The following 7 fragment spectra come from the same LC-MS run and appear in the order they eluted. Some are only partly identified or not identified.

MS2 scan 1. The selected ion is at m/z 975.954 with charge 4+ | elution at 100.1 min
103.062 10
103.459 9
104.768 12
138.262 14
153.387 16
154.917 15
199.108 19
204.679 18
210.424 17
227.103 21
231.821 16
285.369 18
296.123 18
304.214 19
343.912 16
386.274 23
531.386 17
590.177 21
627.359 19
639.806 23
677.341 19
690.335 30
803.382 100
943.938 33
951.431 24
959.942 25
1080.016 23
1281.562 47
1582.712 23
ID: [+229.1629]-RPASGADSFC[+57.0215]TPEPESLGSAAPGFPEQEEDELHR with an M+1 precursor
Certainty: 60%
Other candidates: anything else (40%)
Explained peaks:
103.062 10 none
103.459 9 none
104.768 12 none
138.262 14 none
153.387 16 none
154.917 15 none
199.108 19 int(TP)
204.679 18 none
210.424 17 none
227.103 21 int(PE)
231.821 16 none
285.369 18 none
296.123 18 none
304.214 19 none
343.912 16 none
386.274 23 b1
531.386 17 none
590.177 21 none
627.359 19 none
639.806 23 b10 2+
677.341 19 none
690.335 30 b11 2+
803.382 100 b13 2+
943.938 33 none
951.431 24 b16-NH3 2+
959.942 25 b16 2+
1080.016 23 b19-NH3 2+
1281.562 47 y10
1582.712 23 y13

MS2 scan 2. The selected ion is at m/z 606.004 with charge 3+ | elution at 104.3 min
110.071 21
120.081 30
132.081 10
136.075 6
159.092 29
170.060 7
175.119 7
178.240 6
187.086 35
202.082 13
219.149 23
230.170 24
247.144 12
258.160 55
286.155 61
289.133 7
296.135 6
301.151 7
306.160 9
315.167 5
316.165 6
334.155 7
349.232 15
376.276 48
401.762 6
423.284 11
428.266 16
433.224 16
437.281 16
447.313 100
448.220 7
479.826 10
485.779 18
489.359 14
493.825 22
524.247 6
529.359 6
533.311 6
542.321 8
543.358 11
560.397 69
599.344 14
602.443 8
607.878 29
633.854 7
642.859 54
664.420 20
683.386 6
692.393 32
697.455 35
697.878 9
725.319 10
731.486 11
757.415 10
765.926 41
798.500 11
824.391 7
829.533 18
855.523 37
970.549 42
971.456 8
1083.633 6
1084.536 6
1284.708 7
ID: VWFVSNIDGTHIAK[+229.1629]
Certainty: 99%
Other candidates: -
Bonds covered: 12 of 13
From protein: Glucose-6-phosphate isomerase (GPI, A0ABI7XMM7)
Explained peaks:
110.071 21 imm. H
120.081 30 imm. F
132.081 10 none
136.075 6 none
159.092 29 imm. W
170.060 7 none
175.119 7 none
178.240 6 none
187.086 35 none
202.082 13 int(SN)
219.149 23 int(FV-CO)
230.170 24 intact tag
247.144 12 int(FV)
258.160 55 a2
286.155 61 b2
289.133 7 none
296.135 6 int(GTH)
301.151 7 int(VSN)
306.160 9 int(WF-CO)
315.167 5 int(SNI)
316.165 6 none
334.155 7 int(WF)
349.232 15 y4 2+
376.276 48 y1
401.762 6 none
423.284 11 none
428.266 16 y6 2+
433.224 16 b3
437.281 16 none
447.313 100 y2
448.220 7 int(FVSN)
479.826 10 none
485.779 18 y7 2+
489.359 14 none
493.825 22 none
524.247 6 none
529.359 6 none
533.311 6 y8-H2O 2+
542.321 8 y8 2+
543.358 11 none
560.397 69 y3
599.344 14 y9 2+
602.443 8 none
607.878 29 none
633.854 7 y10-H2O 2+
642.859 54 y10 2+
664.420 20 none
683.386 6 y11-H2O 2+
692.393 32 y11 2+
697.455 35 y4
697.878 9 none
725.319 10 none
731.486 11 none
757.415 10 y12-NH3 2+
765.926 41 y12 2+
798.500 11 y5
824.391 7 none
829.533 18 none
855.523 37 y6
970.549 42 y7
971.456 8 none
1083.633 6 y8
1084.536 6 none
1284.708 7 y10

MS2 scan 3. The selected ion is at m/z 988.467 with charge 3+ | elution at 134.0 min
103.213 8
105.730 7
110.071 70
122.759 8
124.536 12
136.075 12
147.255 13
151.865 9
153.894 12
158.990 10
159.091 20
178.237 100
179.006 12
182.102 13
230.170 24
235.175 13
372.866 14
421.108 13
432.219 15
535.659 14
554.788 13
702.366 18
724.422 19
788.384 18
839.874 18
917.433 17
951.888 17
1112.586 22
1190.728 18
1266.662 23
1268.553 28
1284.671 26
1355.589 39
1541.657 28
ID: [+229.1629]-IYFAGTETATHWSGYMEGAVEAGER with an M+1 precursor
Certainty: 90%
Other candidates: -
Bonds covered: 9 of 24
Explained peaks:
103.213 8 none
105.730 7 none
110.071 70 imm. H
122.759 8 none
124.536 12 none
136.075 12 imm. Y
147.255 13 none
151.865 9 none
153.894 12 none
158.990 10 none
159.091 20 imm. W
178.237 100 none
179.006 12 none
182.102 13 none
230.170 24 intact tag
235.175 13 none
372.866 14 none
421.108 13 none
432.219 15 y4
535.659 14 none
554.788 13 none
702.366 18 b11-H2O 2+
724.422 19 b4
788.384 18 y8
839.874 18 y15 2+
917.433 17 y9
951.888 17 none
1112.586 22 b8
1190.728 18 none
1266.662 23 b10-H2O
1268.553 28 y12
1284.671 26 b10
1355.589 39 y13
1541.657 28 y14

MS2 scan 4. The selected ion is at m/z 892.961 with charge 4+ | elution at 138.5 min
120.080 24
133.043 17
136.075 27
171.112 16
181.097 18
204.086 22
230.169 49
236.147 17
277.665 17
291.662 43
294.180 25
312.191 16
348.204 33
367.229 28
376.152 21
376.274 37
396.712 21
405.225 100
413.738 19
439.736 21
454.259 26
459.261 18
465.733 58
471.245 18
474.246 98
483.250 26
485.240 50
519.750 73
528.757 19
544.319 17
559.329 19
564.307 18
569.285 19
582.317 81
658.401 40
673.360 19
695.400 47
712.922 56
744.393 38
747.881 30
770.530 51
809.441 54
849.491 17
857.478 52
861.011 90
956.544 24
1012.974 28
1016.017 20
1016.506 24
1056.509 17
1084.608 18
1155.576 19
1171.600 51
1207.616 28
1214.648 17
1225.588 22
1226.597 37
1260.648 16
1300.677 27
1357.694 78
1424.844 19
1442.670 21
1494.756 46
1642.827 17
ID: [+229.1629]-HSQLNC[+57.0215]SVAPTLFLEFHGSEQVLAEQLQR with an M+1 precursor
Certainty: 99%
Other candidates: -
Bonds covered: 19 of 28
From protein: D-lactate dehydrogenase (cytochrome) (LDHD, A0ABI7W2B1)
Explained peaks:
120.080 24 imm. F
133.043 17 imm. C(cam)
136.075 27 none
171.112 16 int(VA)
181.097 18 none
204.086 22 none
230.169 49 intact tag
236.147 17 none
277.665 17 none
291.662 43 b3 2+
294.180 25 int(PTL-H2O)
312.191 16 int(PTL)
348.204 33 b4 2+
367.229 28 b1
376.152 21 none
376.274 37 none
396.712 21 b5-NH3 2+
405.225 100 b5 2+
413.738 19 none
439.736 21 none
454.259 26 b2
459.261 18 int(PTLF)
465.733 58 none
471.245 18 none
474.246 98 none
483.250 26 none
485.240 50 b6 2+
519.750 73 b7-H2O 2+
528.757 19 b7 2+
544.319 17 y4
559.329 19 none
564.307 18 b3-H2O
569.285 19 b8-H2O 2+
582.317 81 b3
658.401 40 none
673.360 19 y5
695.400 47 b4
712.922 56 none
744.393 38 y6
747.881 30 y13 2+
770.530 51 none
809.441 54 b5
849.491 17 none
857.478 52 y7
861.011 90 none
956.544 24 y8
1012.974 28 none
1016.017 20 y17 2+
1016.506 24 none
1056.509 17 b7
1084.608 18 y9
1155.576 19 b8
1171.600 51 y20 2+
1207.616 28 none
1214.648 17 none
1225.588 22 none
1226.597 37 b9
1260.648 16 none
1300.677 27 y11
1357.694 78 y12
1424.844 19 none
1442.670 21 none
1494.756 46 y13
1642.827 17 none

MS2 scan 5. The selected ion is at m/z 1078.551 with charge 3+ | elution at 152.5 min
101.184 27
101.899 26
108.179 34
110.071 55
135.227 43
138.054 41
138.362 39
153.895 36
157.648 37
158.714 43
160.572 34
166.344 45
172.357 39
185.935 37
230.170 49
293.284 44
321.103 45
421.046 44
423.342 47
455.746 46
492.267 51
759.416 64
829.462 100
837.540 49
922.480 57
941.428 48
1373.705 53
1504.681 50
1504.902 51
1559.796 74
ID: [+229.1629]-DFPGIYSTINAHQWSETVQPIMEALR with an M+1 precursor
Certainty: 60%
Other candidates: anything else (40%)
Explained peaks:
101.184 27 none
101.899 26 none
108.179 34 none
110.071 55 imm. H
135.227 43 none
138.054 41 none
138.362 39 none
153.895 36 none
157.648 37 none
158.714 43 none
160.572 34 none
166.344 45 none
172.357 39 none
185.935 37 none
230.170 49 intact tag
293.284 44 none
321.103 45 none
421.046 44 none
423.342 47 none
455.746 46 none
492.267 51 b2
759.416 64 b5
829.462 100 y7
837.540 49 none
922.480 57 b6
941.428 48 none
1373.705 53 y12
1504.681 50 none
1504.902 51 none
1559.796 74 y13

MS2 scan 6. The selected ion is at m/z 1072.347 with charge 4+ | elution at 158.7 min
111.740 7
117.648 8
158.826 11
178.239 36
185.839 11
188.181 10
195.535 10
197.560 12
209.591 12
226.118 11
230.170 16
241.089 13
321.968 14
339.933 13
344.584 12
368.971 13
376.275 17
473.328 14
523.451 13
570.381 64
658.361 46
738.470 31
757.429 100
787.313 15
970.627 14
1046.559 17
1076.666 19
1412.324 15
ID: [+229.1629]-AEEVVPPALYQFSQYVC[+57.0215]EQTGLK[+229.1629]IPQLPAPPK[+229.1629] with an M+1 precursor
Certainty: 60%
Other candidates: anything else (40%)
Explained peaks:
111.740 7 none
117.648 8 none
158.826 11 none
178.239 36 none
185.839 11 none
188.181 10 none
195.535 10 none
197.560 12 none
209.591 12 none
226.118 11 int(PQ)
230.170 16 intact tag
241.089 13 none
321.968 14 none
339.933 13 none
344.584 12 none
368.971 13 none
376.275 17 y1
473.328 14 y2
523.451 13 none
570.381 64 y3
658.361 46 b4
738.470 31 y5
757.429 100 b5
787.313 15 none
970.627 14 none
1046.559 17 none
1076.666 19 y8
1412.324 15 none

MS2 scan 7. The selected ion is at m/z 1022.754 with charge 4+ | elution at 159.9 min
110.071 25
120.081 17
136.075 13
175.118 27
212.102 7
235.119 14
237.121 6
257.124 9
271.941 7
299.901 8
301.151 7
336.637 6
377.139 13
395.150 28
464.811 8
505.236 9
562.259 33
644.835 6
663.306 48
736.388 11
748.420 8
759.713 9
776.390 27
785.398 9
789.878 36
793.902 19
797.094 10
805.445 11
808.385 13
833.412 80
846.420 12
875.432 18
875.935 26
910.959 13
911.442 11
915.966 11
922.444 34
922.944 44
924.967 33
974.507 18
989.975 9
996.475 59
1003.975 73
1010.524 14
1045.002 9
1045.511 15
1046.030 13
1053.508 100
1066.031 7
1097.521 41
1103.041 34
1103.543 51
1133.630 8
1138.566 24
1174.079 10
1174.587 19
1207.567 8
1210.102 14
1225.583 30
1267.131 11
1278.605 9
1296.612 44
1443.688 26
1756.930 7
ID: C[+57.0215]PHPLTFDVSNPLHLDYVVAAANLFAQTYGLTGSQDR
Certainty: 99%
Other candidates: -
Bonds covered: 19 of 36
From protein: Ubiquitin-like modifier-activating enzyme 1 (UBA1, A0ABI7WAR7)
Explained peaks:
110.071 25 imm. H
120.081 17 imm. F
136.075 13 imm. Y
175.118 27 y1
212.102 7 int(NP)
235.119 14 int(PH)
237.121 6 none
257.124 9 int(AAN)
271.941 7 none
299.901 8 none
301.151 7 int(VSN)
336.637 6 none
377.139 13 b3-H2O
395.150 28 b3
464.811 8 none
505.236 9 y4
562.259 33 y5
644.835 6 none
663.306 48 y6
736.388 11 none
748.420 8 none
759.713 9 none
776.390 27 y7
785.398 9 none
789.878 36 none
793.902 19 none
797.094 10 none
805.445 11 none
808.385 13 b14 2+
833.412 80 y8
846.420 12 none
875.432 18 none
875.935 26 none
910.959 13 none
911.442 11 none
915.966 11 none
922.444 34 b16 2+
922.944 44 b16 2+ 13C
924.967 33 none
974.507 18 none
989.975 9 none
996.475 59 y9
1003.975 73 b17 2+
1010.524 14 none
1045.002 9 b18-NH3 2+
1045.511 15 b18-NH3 2+ 13C
1046.030 13 none
1053.508 100 b18 2+
1066.031 7 none
1097.521 41 y10
1103.041 34 b19 2+
1103.543 51 b19 2+ 13C
1133.630 8 none
1138.566 24 b20 2+
1174.079 10 b21 2+
1174.587 19 b21 2+ 13C
1207.567 8 y11-H2O
1210.102 14 none
1225.583 30 y11
1267.131 11 none
1278.605 9 y12-H2O
1296.612 44 y12
1443.688 26 y13
1756.930 7 none

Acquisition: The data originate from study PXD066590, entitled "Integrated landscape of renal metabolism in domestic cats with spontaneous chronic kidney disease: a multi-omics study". The sample was taken from Felis catus. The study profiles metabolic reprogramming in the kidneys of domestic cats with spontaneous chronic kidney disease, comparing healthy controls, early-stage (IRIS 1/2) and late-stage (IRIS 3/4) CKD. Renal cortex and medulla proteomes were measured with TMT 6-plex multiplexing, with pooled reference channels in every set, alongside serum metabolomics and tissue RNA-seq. Tissue bead-beaten in RIPA, spiked with beta-lactoglobulin, reduced, alkylated, acetone precipitated, trypsin/Lys-C digested, TMT 6-plex labelled, pooled, RP and SCX cleaned; nanoLC-MS/MS on Orbitrap Fusion Lumos, three injections per TMT set. Sample conditions: material: kidney medulla. Enzyme: trypsin. Note that the instrument was Orbitrap Fusion Lumos.